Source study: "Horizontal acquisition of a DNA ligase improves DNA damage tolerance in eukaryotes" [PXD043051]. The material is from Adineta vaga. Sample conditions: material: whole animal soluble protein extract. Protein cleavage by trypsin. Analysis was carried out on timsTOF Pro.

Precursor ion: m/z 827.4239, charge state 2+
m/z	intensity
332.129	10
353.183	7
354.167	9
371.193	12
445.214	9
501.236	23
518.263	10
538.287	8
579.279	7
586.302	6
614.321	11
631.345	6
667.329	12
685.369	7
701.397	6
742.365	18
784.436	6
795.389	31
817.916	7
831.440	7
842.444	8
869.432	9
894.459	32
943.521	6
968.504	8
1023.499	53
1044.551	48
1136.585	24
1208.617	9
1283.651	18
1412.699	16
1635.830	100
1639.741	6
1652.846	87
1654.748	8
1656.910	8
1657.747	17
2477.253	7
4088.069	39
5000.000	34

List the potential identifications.
  QLEFLEVQEEYVK, probability 0.99

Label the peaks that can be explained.
353.183 b3-H2O, 354.167 b3-NH3, 371.193 b3, 501.236 b4-NH3, 518.263 b4, 538.287 y4, 614.321 b5-NH3, 631.345 b5, 667.329 y5, 795.389 y6, 894.459 y7, 1023.499 y8, 1136.585 y9, 1283.651 y10, 1412.699 y11

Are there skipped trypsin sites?
Zero missed sites.

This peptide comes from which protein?
26S proteasome regulatory subunit 6B (XAT740_LOCUS18852, A0A814PU19, Adineta ricciae), residues 50 to 62 (not unique: other genes encoding it, 6).